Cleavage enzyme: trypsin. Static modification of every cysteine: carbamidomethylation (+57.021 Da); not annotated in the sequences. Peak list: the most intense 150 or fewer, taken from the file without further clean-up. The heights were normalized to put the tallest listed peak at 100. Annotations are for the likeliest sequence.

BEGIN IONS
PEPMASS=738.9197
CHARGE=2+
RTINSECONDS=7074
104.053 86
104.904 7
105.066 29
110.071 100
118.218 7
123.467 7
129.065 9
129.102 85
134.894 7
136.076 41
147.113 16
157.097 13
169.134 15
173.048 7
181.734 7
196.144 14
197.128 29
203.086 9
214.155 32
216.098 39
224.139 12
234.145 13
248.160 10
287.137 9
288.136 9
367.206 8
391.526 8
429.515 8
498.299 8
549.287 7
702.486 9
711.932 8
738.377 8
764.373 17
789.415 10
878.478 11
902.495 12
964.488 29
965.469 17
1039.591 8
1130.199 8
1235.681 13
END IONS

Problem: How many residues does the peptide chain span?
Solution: It contains 12 residues.

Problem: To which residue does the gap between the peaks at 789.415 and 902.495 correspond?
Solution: The difference is 113.080, which corresponds to leucine or isoleucine (L/I), residue mass 113.084.

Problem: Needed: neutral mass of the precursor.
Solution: 1475.825 Da, the result of (m/z minus 1.00728) times 2.

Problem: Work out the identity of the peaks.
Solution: 147.113: y1 +K, 248.160: y2 +T, 498.299: y4 +IH, 789.415: y6 +YQ, 902.495: y7 +L, 1235.681: y10 +PVH, 129.102: y1-H2O, 367.206: y3-H2O, 224.139: b2-H2O, 214.155: a2, 110.071: imm(H), 136.076: imm(Y)

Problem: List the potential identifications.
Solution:
1) QLPVHLYQIHTK | very high, 99%

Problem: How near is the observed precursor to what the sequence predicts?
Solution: Theoretical m/z 738.9197; mass error 0.0 ppm.

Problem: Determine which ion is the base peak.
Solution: m/z 110.071 = imm(H); the immonium ion of histidine.

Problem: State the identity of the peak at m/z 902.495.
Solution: mz=902.495; ion=y7; description=the last 7 residues (LYQIHTK), charge 1+